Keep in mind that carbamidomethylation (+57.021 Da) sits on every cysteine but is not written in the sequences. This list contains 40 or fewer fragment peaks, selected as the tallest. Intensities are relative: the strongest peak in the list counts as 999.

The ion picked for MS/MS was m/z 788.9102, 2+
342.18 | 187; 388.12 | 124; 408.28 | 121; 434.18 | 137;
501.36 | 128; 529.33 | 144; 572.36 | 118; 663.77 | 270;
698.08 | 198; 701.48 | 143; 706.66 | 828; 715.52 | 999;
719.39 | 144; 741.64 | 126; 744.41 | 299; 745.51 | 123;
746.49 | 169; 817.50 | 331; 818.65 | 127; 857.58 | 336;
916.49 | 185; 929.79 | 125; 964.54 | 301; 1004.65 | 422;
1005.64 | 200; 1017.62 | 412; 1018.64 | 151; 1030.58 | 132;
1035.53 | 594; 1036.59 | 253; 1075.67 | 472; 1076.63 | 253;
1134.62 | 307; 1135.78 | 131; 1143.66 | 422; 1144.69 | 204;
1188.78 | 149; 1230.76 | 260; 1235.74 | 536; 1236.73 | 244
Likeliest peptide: NNITVACRTLSKAE
Confidence: very strong
Other contenders: none found
Monoisotopic mass: 1575.8039 Da | Precursor error: +1.2 ppm | Source protein: Saccharopine dehydrogenase [NADP(+), L-glutamate-forming] (lys9, O59711) | Organism: Schizosaccharomyces pombe | Neutral mass: 1575.806 Da | Order not fixed by the main ion series: N1-I3, C7-T9, K12-A13
Identified fragments:
342.18: b3
434.18: y4
529.33: y5-H2O
572.36: b10++
715.52: b13++
964.54: y8
1030.58: b9
1035.53: y9
1036.59: y9 iso1
1134.62: y10
1135.78: y10 iso1
1143.66: b10
1144.69: b10 iso1
1230.76: b11
1235.74: y11
1236.73: y11 iso1

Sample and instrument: The sample derives from Schizosaccharomyces pombe OY26. Recorded for this sample: strain: oy26; material: whole cell lysate; extract: in-gel digest with GluC. Digested with Glu-C. Mass spectrometer LTQ Orbitrap Elite, fragmentation CID. Fragment m/z values are accurate only to about 0.5.